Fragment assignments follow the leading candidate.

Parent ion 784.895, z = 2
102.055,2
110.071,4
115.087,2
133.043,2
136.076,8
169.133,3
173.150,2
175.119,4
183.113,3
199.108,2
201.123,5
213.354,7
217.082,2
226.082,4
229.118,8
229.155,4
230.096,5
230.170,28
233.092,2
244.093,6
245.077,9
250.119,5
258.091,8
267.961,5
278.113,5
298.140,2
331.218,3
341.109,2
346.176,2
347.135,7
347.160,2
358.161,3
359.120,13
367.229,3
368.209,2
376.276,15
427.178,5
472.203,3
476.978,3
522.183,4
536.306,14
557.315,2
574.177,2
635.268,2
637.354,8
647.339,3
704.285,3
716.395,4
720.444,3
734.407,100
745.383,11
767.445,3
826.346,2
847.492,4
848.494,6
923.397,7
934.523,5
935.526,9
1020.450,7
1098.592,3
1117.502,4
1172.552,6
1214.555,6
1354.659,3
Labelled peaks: {"376.28": "y1", "536.31": "y2", "637.35": "y3", "734.41": "y4", "847.49": "y5", "934.52": "y6", "229.12": "b2", "358.16": "b3", "472.20": "b4", "635.27": "b5", "716.40": "y4-H2O", "704.29": "b6-H2O", "201.12": "a2", "199.11": "int. PT", "217.08": "int. DE-CO", "226.08": "int. EN-H2O", "244.09": "int. EN", "245.08": "int. DE", "250.12": "int. NY-CO", "278.11": "int. NY", "341.11": "int. DEN-H2O", "359.12": "int. DEN", "522.18": "int. DENY", "102.06": "imm E", "133.04": "imm C(cam)", "136.08": "imm Y", "230.17": "cleaved tag"}
Shortlist:
* IDENYSLPTC[Carbamidomethyl]K[TMT6plex] - almost certain
Mods: carbamidomethylation on C10 and a TMT 6/10/11-plex tag on K11 | Formula: C65[13C]4H110N15[15N]O23S | Calculated mass: 1567.7755 Da | Intensity explained: 63% | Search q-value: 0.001 | Source protein: SEC23-interacting protein (SEC23IP, Q9Y6Y8) | Location: 805-815 | Residues the ladder does not order: I1-D2

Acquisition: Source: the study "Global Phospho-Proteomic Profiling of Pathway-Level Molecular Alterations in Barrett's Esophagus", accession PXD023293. The analysed material came from Homo sapiens. Sample details: material: esophageal biopsy; multiplexed: Barrett's esophagus, paired adjacent normal and non-Barrett's control biopsies. The sample was digested using trypsin. Instrument used: Q Exactive HF-X. Fragment m/z values are singly charged equivalents where a charge could be assigned, and as recorded otherwise.